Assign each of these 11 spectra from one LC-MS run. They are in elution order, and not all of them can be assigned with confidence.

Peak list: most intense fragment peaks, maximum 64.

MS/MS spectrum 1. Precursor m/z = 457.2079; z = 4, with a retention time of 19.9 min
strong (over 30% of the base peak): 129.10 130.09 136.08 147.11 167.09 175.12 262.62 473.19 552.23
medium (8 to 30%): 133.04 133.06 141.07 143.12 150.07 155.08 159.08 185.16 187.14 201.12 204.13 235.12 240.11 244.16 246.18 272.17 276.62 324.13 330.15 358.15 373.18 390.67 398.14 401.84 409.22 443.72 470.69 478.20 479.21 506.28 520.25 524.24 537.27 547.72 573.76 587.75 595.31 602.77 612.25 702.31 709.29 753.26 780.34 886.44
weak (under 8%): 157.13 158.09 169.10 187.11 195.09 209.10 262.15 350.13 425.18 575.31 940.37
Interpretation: [+57.0215]-HYGHIDC[+57.0215]PGHADYVK (0.55); else H[+57.0215]YGHIDC[+57.0215]PGHADYVK (0.30)
Too few site-determining ions to place the modification firmly.
Fragment matches (first sequence): y1 147.11, y2 246.18, y5 595.31, y8 886.44, y8(2+) 443.72, b1 195.09, b2 358.15, b4 552.23, b4(2+) 276.62, b6 780.34, b6(2+) 390.67, b7 940.37, b7(2+) 470.69, b9(2+) 547.72, b12(2+) 709.29, b12(3+) 473.19, y1-H2O 129.10, y1-NH3 130.09, a1 167.09, a2 330.15, internal PG 155.08, internal HA 209.10, internal HAD 324.13, internal ADY 350.13, internal PGHAD 478.20, imm C(cam) 133.04, imm Y 136.08

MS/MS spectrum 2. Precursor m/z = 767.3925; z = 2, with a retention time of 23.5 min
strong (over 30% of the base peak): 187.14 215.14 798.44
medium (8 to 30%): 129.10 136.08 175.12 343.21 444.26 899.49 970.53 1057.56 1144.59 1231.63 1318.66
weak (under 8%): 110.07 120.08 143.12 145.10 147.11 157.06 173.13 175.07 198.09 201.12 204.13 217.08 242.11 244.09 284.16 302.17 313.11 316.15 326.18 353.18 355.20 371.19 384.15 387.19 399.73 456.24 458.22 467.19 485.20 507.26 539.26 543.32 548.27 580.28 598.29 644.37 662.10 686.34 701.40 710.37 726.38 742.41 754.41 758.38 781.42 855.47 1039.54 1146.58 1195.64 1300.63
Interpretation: TLSSSSATPGTVTPAR isolated at M+1 (0.90)
Explained intensity: 74%
Backbone bonds with an ion: 13 of 15
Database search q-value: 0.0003
Stretches of unproven order: T1-L2, P14-A15
Fragment matches: y1 175.12, y3 343.21, y4 444.26, y5 543.32, y6 644.37, y7 701.40, y8 798.44, y8(2+) 399.73, y9 899.49, y10 970.53, y11 1057.56, y12 1144.59, y13 1231.63, y14 1318.66, b2 215.14, b3 302.17, y3-NH3 326.18, y8-NH3 781.42, y11-H2O 1039.54, b3-H2O 284.16, b4-H2O 371.19, b5-H2O 458.22, a2 187.14, precursor-NH3(2+) 758.38, internal SS-H2O 157.06, internal LS-CO 173.13, internal SS 175.07, internal LS 201.12, internal PGTV 355.20, internal PGTVT 456.24

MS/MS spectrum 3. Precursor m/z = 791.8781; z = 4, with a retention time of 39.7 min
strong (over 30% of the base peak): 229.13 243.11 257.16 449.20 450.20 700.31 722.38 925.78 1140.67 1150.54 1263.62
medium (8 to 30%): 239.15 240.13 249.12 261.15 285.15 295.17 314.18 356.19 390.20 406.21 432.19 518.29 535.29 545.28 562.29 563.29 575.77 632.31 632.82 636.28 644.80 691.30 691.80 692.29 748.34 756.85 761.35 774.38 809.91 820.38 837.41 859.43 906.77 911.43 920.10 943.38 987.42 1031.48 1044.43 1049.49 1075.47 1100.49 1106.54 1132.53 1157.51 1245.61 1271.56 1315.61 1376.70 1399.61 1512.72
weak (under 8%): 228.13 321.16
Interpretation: not identified

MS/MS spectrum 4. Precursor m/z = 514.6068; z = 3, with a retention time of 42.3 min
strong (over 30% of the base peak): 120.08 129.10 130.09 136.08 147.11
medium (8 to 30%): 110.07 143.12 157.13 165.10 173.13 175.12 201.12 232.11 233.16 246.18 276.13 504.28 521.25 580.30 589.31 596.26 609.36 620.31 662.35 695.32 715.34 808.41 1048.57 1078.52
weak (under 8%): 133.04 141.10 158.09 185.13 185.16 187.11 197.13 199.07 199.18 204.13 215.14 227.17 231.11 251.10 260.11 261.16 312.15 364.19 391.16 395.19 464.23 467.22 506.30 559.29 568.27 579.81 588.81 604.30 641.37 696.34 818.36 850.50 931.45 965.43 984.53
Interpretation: SEIHEVILVGGMTR isolated at M+1 (0.90)
Explained intensity: 18%
Backbone bonds with an ion: 8 of 13
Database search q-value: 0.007
Stretches of unproven order: S1-H4, G11-T13
Fragment matches: y1 175.12, y4 464.23, y5 521.25, y6 620.31, b4 467.22, b5 596.26, b6 695.32, b7 808.41, y1-NH3 158.09, b2-H2O 199.07, b3-H2O 312.15, a5 568.27, imm H 110.07

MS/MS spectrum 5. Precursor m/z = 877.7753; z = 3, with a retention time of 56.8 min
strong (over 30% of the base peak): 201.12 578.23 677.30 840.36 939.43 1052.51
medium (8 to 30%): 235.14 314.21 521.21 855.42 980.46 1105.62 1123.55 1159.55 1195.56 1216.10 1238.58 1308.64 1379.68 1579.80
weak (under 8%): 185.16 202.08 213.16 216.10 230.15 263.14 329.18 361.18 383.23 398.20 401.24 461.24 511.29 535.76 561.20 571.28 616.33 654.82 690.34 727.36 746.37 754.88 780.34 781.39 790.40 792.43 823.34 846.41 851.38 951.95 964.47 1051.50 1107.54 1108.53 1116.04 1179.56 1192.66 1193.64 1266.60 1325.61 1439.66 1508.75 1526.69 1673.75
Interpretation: TVISQSLSK[+14.0157]FSNSDAIVYVGC[+57.0215]GER (0.85)
Explained intensity: 82%
Backbone bonds with an ion: 18 of 23
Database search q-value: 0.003
Stretches of unproven order: T1-V2, Q5-S6, S8-K9, G22-R24
Fragment matches: y3 361.18, y4 521.21, y5 578.23, y6 677.30, y7 840.36, y8 939.43, y9 1052.51, y10 1123.55, y11 1238.58, y12 1325.61, y13 1439.66, y14 1526.69, y15 1673.75, y17(2+) 951.95, y20(2+) 1116.04, y21(2+) 1159.55, y22(2+) 1216.10, b2 201.12, b3 314.21, b4 401.24, b6 616.33, b10 1105.62, b11 1192.66, b14 1508.75, b14(2+) 754.88, b15 1579.80, b15(2+) 790.40, y5-NH3 561.20, y7-NH3 823.34, b4-H2O 383.23, b5-H2O 511.29, b14-NH3(2+) 746.37, internal VI-CO 185.16, internal SN 202.08, internal VI 213.16, internal SQ 216.10, internal SK[+14.0157] 230.15, internal VY-CO 235.14, internal VY 263.14, internal ISQ 329.18

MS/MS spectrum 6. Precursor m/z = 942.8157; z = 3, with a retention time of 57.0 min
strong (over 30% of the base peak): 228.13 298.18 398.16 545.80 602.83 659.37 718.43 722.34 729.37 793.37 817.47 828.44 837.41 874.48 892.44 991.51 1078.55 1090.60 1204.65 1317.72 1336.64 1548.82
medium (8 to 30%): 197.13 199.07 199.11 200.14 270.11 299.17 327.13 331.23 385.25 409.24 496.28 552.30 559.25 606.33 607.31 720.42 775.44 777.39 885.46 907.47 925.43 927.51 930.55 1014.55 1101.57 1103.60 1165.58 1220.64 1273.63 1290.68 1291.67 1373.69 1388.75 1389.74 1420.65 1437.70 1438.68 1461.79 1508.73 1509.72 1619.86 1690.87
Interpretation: TPVLVHAGPFANIATGN[+0.9840]SSVVADEM[+15.9949]ALK (0.60); else TPVLVHAGPFANIATGNSSVVADEM[+15.9949]ALK isolated at M+1 (0.30)
The extra dalton could be deamidation or an isotope peak.
Fragment matches (first sequence): y3 331.23, y5 607.31, y6 722.34, y7 793.37, y8 892.44, y9 991.51, y10 1078.55, y11 1165.58, y14 1438.68, y15 1509.72, b2 199.11, b3 298.18, b7 718.43, b8 775.44, b11 1090.60, b11(2+) 545.80, b12 1204.65, b12(2+) 602.83, b13 1317.72, b13(2+) 659.37, b14 1388.75, y7-CH4SO 729.37, y8-CH4SO 828.44, y9-CH4SO 927.51, y10-CH4SO 1014.55, y13-CH4SO 1273.63, y14-H2O 1420.65, b23-H2O(2+) 1101.57, internal PV 197.13, internal NI-CO 200.14, internal NI 228.13, internal ANI 299.17, b14+i 1389.74

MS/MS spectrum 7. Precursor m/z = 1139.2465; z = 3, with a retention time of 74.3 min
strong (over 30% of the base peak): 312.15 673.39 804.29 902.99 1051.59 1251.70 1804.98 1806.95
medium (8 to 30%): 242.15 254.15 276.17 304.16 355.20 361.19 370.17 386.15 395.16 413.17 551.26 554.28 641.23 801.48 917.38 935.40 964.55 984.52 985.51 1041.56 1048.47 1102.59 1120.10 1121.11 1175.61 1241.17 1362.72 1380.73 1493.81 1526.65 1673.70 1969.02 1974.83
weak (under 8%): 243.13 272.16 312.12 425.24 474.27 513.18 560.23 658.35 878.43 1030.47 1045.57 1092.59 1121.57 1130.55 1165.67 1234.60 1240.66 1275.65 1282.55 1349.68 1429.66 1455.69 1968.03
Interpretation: ESGPC[+57.0215]QYLLQGTLYPDVIESISYKGPSATIK isolated at M+1 (0.90)
Explained intensity: 65%
Backbone bonds with an ion: 12 of 30
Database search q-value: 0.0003
Stretches of unproven order: E1-L8, G11-L13, P15-V17, S20-I21, G25-K31
Fragment matches: y7 673.39, y8 801.48, y9 964.55, y10 1051.59, y12 1251.70, y13 1380.73, y14 1493.81, y17 1804.98, y17(2+) 902.99, y18 1968.03, y18(2+) 984.52, y21(2+) 1120.10, y23(2+) 1240.66, b8 935.40, b9 1048.47, y9-NH3(2+) 474.27, y13-H2O 1362.72, y22-NH3(2+) 1175.61, b5-H2O 513.18, b6-H2O 641.23, b7-H2O 804.29, b8-H2O 917.38, b9-H2O 1030.47, b13-H2O 1429.66, internal LQ 242.15, internal IE 243.13, internal PDV 312.15, internal PC[+57.0215]Q 386.15, internal PDVI 425.24, internal PDVIE 554.28, y23(2+)+i 1241.17, y18+i 1969.02

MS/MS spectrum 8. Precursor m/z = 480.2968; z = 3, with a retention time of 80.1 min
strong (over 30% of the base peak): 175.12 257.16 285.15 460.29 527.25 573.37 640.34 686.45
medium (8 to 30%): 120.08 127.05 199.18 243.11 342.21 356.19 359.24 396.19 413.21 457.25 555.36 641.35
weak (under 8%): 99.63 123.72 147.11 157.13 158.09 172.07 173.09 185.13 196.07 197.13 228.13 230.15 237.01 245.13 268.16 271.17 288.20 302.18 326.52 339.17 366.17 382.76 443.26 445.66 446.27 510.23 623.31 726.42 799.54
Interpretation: [+57.0215]-NLQNLLILTAIR (0.90)
Explained intensity: 82%
Backbone bonds with an ion: 11 of 11
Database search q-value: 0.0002
Stretches of unproven order: none
Fragment matches: y1 175.12, y2 288.20, y3 359.24, y4 460.29, y5 573.37, y6 686.45, y7 799.54, b1 172.07, b2 285.15, b3 413.21, b4 527.25, b5 640.34, y1-NH3 158.09, y2-NH3 271.17, y3-NH3 342.21, y4-NH3 443.26, y5-H2O 555.36, b3-NH3 396.19, b4-NH3 510.23, b5-NH3 623.31, a2 257.16, internal AI-CO 157.13, internal TA 173.09, internal AI 185.13, internal NL 228.13, internal QN 243.11, internal LQN 356.19

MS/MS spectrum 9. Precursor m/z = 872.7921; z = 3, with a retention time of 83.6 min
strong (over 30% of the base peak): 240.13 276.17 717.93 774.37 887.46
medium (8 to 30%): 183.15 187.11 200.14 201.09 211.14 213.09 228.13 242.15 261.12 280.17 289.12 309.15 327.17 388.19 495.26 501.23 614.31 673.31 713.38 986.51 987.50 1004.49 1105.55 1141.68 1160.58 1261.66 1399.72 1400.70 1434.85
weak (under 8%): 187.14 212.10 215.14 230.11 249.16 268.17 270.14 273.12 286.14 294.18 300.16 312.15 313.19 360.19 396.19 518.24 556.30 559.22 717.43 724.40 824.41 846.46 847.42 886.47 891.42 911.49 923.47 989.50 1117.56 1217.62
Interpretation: [+57.0215]-VTDGALVVVDTIDGVC[+57.0215]VQTETVLR (0.40)
Fragment matches: y7 846.46, y9 1105.55, y11 1261.66, b5 501.23, b6 614.31, b7 713.38, b2-H2O 240.13

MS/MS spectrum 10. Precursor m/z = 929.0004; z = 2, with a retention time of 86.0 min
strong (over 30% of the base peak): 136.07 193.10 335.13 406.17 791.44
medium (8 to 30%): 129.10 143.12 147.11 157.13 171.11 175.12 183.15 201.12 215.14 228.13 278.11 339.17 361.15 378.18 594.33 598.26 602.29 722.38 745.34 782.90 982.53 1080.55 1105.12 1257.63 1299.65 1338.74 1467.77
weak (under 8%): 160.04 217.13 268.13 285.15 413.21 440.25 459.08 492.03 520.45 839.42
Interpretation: [+57.0215]-YGGAITAALFLQNFVSK (0.70)
Fragment matches: y1 147.11, y5 594.33, y6 722.38, y8 982.53, y12 1338.74, b2 278.11, b3 335.13, b4 406.17, y1-H2O 129.10, b6-H2O 602.29, a1 193.10, a4 378.18, internal IT 215.14, imm Y 136.07

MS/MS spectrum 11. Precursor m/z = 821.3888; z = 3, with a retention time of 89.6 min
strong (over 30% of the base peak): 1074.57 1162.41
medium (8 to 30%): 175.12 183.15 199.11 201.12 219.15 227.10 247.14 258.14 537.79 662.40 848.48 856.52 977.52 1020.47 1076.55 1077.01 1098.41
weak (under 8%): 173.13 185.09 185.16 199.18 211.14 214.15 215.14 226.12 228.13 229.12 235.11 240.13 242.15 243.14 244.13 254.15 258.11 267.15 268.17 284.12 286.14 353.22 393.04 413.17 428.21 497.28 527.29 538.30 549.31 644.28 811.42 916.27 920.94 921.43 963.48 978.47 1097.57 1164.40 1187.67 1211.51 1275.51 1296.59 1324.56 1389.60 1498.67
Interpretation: VFIM[+15.9949]DNC[+57.0215]EDILPEWLQFVR + a sodium ion in place of a proton (+21.982 Da) (site open) (0.90)
Fragment matches: y1 175.12, y4 549.31, y5 662.40, y6 848.48, y7 977.52, y8 1074.57, y8(2+) 537.79, y9 1187.67, y14(2+) 920.94, b2 247.14, b9 1162.41, b10 1275.51, b9-CH4SO 1098.41, b10-CH4SO 1211.51, a2 219.15, internal LP-CO 183.15, internal PE-CO 199.11, internal DI-CO 201.12, internal LP 211.14, internal LQ-CO 214.15, internal PE 227.10, internal DI 229.12, internal LQ 242.15

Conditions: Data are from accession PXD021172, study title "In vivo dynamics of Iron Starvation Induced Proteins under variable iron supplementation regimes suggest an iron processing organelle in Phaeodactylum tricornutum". The sample was prepared from Phaeodactylum tricornutum. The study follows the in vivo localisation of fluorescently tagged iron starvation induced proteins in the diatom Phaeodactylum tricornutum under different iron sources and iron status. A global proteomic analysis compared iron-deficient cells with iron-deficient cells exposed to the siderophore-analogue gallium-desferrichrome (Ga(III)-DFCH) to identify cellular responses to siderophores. The sample: material: cells. Proteins were proteolysed with trypsin. Instrument: Q Exactive Plus.